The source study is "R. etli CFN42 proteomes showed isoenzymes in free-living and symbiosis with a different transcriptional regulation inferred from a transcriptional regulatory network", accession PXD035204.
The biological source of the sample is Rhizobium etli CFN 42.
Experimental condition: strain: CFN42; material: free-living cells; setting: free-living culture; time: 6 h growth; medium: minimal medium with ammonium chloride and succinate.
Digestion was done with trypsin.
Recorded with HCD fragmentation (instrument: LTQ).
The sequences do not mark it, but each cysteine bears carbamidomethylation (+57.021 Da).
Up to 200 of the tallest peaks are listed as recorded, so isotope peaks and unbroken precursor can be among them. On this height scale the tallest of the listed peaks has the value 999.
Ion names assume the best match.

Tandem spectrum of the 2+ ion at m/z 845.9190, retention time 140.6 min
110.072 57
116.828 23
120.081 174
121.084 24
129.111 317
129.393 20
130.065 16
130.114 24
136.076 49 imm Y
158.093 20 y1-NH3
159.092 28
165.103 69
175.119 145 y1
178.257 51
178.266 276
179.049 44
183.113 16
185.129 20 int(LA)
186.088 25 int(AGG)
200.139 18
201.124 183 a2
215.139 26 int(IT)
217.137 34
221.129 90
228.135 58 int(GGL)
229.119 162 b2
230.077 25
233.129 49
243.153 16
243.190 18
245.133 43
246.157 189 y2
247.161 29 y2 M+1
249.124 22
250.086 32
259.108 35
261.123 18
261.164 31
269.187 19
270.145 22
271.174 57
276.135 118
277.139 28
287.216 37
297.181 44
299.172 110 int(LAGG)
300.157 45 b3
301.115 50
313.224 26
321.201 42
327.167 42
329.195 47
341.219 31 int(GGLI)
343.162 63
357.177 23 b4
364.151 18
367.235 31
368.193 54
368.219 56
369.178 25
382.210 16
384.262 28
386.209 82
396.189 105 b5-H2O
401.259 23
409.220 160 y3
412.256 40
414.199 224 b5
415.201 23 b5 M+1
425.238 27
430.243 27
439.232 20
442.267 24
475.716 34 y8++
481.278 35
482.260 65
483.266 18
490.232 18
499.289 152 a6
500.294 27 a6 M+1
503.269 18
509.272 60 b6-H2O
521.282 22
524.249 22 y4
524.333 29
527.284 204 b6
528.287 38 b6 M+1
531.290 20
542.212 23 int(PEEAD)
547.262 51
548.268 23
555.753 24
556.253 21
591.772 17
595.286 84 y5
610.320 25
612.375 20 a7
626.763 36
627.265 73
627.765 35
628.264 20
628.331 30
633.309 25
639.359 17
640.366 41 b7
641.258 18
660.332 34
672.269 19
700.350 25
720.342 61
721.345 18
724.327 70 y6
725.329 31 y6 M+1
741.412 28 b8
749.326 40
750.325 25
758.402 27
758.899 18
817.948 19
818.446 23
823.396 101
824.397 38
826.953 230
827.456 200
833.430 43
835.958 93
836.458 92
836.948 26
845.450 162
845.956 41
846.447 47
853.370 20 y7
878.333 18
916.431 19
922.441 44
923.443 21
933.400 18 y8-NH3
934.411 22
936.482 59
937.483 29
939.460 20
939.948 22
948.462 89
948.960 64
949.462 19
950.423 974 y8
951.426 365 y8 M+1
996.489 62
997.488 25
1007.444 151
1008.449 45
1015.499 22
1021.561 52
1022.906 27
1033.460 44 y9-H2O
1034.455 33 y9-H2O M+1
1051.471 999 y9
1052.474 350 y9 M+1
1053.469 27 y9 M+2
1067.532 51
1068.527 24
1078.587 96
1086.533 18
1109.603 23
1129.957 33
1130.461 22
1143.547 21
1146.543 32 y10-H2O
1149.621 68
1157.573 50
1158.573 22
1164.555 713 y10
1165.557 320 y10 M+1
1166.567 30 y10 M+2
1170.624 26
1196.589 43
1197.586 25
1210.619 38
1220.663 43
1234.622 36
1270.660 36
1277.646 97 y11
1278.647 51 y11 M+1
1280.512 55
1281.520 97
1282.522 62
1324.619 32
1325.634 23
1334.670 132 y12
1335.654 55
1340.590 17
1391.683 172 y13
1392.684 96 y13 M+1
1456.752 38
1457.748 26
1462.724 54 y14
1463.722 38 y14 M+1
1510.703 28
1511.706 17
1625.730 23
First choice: DLAGGLITPEEADYAR (confidence 99%)
Modifications: none
Share of listed intensity explained: 52%
Bond coverage: 14 of 15
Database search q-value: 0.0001
Protein: Cytochrome-c-type biogenesis protein (cycH, Q2KAP2)
Residues: 50-65
Stretches of unproven order: D1-L2